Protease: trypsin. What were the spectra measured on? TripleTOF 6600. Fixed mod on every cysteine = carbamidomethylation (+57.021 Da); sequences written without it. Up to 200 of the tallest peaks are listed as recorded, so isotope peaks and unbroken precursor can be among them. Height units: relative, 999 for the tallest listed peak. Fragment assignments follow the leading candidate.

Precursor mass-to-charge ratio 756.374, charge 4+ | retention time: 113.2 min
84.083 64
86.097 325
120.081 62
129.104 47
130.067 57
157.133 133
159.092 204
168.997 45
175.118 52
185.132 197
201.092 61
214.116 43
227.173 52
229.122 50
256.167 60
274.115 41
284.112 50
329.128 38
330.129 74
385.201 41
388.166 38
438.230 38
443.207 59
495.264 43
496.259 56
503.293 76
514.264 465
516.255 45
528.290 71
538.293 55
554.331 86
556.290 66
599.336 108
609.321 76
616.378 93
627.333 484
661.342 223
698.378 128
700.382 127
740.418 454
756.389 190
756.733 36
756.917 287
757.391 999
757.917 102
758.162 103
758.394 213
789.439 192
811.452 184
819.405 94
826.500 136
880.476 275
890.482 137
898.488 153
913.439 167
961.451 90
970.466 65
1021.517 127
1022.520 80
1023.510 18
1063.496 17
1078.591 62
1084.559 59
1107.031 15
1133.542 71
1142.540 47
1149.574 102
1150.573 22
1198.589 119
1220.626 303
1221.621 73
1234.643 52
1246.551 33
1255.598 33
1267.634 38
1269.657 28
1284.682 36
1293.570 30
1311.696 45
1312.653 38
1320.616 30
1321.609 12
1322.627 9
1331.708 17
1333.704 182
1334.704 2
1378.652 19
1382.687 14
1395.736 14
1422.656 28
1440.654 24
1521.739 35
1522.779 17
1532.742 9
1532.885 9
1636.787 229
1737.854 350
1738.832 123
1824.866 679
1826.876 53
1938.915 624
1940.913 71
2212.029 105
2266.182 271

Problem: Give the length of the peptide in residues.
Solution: Its length is 27 residues.

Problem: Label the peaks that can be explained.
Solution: 175.118 y(1); 514.264 y(4); 661.342 y(5); 789.439 y(6); 890.482 y(7); 1021.517 y(8); 1149.574 y(9); 1220.626 y(10); 1333.704 y(11); 1521.739 y(13); 1636.787 y(14); 1737.854 y(15); 1824.866 y(16); 1938.915 y(17); 2212.029 y(19); 185.132 b(2); 256.167 b(3); 385.201 b(4); 627.333 b(6); 740.418 b(7); 811.452 b(8); 898.488 b(9); 1084.559 b(10); 1198.589 b(11); 496.259 y(4)-H2O; 961.451 y(17)-NH3^2+; 1133.542 y(20)-NH3^2+; 609.321 b(6)-H2O; 880.476 b(9)-H2O; 1267.634 b(12)-H2O; 157.133 a(2); 599.336 a(6); 227.173 int. IL; 274.115 int. SW; 330.129 int. AEE; 86.097 imm(L/I); 120.081 imm(F); 159.092 imm(W); 1022.520 y(8) M+1; 1150.573 y(9) M+1; 1221.621 y(10) M+1; 1334.704 y(11) M+1

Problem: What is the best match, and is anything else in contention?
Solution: ALAEEILASWNSTDGMLAQMTKFPNQR
Chance of being right: 99%